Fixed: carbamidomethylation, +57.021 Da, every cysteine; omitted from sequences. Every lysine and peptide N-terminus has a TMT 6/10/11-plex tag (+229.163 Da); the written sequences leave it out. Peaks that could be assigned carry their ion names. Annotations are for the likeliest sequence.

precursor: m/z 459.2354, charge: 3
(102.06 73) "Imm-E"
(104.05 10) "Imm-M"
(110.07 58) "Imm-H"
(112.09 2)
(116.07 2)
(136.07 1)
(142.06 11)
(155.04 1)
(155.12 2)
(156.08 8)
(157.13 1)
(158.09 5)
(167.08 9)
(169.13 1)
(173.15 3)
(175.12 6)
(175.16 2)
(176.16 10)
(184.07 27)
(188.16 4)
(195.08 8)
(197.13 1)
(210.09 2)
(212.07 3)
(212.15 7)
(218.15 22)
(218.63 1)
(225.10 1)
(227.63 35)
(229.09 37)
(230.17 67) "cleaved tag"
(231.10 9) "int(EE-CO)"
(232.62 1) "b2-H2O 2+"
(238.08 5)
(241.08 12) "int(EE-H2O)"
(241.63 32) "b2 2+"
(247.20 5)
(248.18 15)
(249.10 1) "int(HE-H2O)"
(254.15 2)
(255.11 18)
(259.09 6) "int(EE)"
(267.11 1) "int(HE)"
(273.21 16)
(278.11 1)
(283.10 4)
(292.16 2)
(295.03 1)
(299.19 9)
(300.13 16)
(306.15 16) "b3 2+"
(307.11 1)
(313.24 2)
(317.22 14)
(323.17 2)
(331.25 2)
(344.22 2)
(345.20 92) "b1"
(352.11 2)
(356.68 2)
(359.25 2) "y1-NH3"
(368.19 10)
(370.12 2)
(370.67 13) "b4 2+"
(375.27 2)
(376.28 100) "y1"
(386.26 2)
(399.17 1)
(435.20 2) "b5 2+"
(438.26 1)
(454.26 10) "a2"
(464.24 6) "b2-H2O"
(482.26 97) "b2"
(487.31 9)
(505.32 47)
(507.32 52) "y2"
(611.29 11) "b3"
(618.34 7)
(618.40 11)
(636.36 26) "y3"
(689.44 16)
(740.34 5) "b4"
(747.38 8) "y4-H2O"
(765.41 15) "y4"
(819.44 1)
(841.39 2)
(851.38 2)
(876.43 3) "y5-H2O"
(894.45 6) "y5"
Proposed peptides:
- N[Deamidated]HEEEMK	high
Formula: C52[13C]8H96N12[15N]2O20S
Monoisotopic mass: 1374.6855 Da
Explained intensity: 62%
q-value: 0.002

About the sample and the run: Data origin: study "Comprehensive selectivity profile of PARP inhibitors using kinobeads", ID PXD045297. In terms of species, the sample is from Homo sapiens. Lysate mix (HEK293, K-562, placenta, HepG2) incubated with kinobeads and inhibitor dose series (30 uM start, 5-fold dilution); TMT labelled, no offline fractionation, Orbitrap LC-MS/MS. Experimental condition: material: lysate mix of HEK293, K-562, HepG2 cells and placenta; method: kinobeads pull-down, TMT labelled. Protease: trypsin.